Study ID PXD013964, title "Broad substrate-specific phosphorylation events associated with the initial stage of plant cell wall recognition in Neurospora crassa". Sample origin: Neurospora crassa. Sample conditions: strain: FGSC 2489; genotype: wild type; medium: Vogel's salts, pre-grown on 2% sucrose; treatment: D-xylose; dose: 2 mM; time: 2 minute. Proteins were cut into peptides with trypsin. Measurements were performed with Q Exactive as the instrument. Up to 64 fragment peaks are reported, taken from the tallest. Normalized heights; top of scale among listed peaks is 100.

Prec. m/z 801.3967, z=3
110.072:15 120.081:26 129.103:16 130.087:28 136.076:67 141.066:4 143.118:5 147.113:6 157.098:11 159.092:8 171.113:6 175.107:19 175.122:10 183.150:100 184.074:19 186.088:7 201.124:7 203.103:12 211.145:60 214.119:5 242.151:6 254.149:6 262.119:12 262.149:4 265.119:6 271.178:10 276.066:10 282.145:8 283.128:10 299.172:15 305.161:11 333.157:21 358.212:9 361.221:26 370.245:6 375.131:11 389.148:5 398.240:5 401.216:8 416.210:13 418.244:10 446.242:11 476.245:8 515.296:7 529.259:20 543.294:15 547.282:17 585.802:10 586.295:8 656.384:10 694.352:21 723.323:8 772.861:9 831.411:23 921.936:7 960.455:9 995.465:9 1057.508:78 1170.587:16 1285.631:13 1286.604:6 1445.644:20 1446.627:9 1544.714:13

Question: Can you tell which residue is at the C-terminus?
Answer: Arginine (R)

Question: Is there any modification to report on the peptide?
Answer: Yes (carbamidomethylation on C11).

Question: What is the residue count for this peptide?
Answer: 22 residues long.

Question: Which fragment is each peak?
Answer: 175.122 (y1); 262.149 (y2); 361.221 (y3); 476.245 (y4); 547.282 (y5); 694.352 (y6); 831.411 (y7); 416.210 (y7(2+)); 960.455 (y8); 1057.508 (y9); 529.259 (y9(2+)); 1170.587 (y10); 585.802 (y10(2+)); 1285.631 (y11); 1445.644 (y12); 723.323 (y12(2+)); 1544.714 (y13); 772.861 (y13(2+)); 921.936 (y17(2+)); 995.465 (y18(2+)); 203.103 (b2); 282.145 (b3-18); 175.107 (a2); 183.150 (internal PL-28); 186.088 (internal GGA); 211.145 (internal PL); 242.151 (internal GAI); 262.119 (internal FGG); 276.066 (internal C[Carbamidomethyl]D); 299.172 (internal GGAI); 333.157 (internal FGGA); 358.212 (internal PLF); 375.131 (internal VC[Carbamidomethyl]D); 389.148 (internal C[Carbamidomethyl]DL); 543.294 (internal PLFGGA); 110.072 (H immonium); 120.081 (F immonium)

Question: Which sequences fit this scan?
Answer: TTPLFGGAIVC[Carbamidomethyl]DLPEHFADVSR
Match probability: 0.99

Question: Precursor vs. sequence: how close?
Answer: Referenced to the computed m/z of 801.3985, the error is -2.2 ppm.

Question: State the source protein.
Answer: Mog1p/PsbP-like protein (NCU06875, Q7S3H8), residues 6 to 27.

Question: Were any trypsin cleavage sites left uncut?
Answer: No missed sites.

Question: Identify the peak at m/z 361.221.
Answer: You are looking at y3 at m/z 361.221, which corresponds to the last 3 residues (VSR), charge 1+.